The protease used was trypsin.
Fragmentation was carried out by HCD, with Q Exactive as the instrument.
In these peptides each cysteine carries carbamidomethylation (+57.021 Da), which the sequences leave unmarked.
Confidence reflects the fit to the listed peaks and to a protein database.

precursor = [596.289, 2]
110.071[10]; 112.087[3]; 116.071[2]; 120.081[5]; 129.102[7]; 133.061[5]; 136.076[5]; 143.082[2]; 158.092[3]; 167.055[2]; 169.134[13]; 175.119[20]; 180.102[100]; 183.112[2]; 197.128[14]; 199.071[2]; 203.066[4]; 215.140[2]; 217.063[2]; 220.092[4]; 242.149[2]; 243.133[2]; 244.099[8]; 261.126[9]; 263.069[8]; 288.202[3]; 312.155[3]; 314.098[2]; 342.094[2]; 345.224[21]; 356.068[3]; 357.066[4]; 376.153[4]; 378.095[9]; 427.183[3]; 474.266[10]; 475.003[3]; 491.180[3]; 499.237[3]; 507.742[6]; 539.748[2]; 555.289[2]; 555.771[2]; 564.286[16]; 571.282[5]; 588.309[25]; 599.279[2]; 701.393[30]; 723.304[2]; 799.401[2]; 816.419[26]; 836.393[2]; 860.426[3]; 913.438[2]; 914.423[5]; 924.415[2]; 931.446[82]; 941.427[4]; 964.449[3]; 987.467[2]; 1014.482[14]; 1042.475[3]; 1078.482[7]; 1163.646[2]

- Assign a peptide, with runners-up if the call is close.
  LM(ox)DDLNEGLR (confidence 99%)

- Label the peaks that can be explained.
  immonium R-NH3 (112.087) | y1-NH3 (158.092) | y1 (175.119) | b2-CH4SO (197.128) | b2 (261.126) | internal-M(ox)D (263.069) | y2 (288.202) | b3-CH4SO (312.155) | y3 (345.224) | b3 (376.153) | internal-M(ox)DD (378.095) | b4-CH4SO (427.183) | y4 (474.266) | b4 (491.180) | y9-CH4SO²⁺ (507.742) | y9²⁺ (539.748) | p-CH4SO²⁺ (564.286) | y5-NH3 (571.282) | y5 (588.309) | y6 (701.393) | y7-NH3 (799.401) | y7 (816.419) | y8-H2O (913.438) | y8-NH3 (914.423) | y8 (931.446) | y9-CH4SO (1014.482) | y9 (1078.482)

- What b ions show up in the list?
  b2, b3 and b4.

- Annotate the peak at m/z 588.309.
  For m/z 588.309, the assignment is y5: the last 5 residues (NEGLR), charge 1+.

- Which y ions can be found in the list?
  y1, y2, y3, y4, y5, y6, y7, y8 and y9.

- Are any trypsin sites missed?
  None.